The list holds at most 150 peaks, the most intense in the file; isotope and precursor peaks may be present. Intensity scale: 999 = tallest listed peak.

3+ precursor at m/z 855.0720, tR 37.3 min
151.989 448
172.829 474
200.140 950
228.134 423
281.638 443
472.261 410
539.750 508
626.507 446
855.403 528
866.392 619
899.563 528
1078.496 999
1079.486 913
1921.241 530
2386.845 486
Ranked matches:
  NIPFSHNEINFTAPDGIDQFMR: 0.60
  something unlisted: 0.40
Observed mass: 2562.194 Da
Fragment ions: y9 (1078.50), a2 (200.14), y9^2+ (539.75), b2 (228.13), b4 (472.26)

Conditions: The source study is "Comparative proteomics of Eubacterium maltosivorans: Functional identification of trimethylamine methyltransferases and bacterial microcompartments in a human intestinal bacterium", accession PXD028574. organism=Eubacterium maltosivorans. Recorded for this sample: material: cells; medium: basal medium with 2.5 g/L peptone and 2.5 g/L yeast extract; treatment: carnitine; dose: 20 mM; time: late exponential phase. Protease used: trypsin. The spectra come from Orbitrap Exploris 480, and fragmentation was by HCD.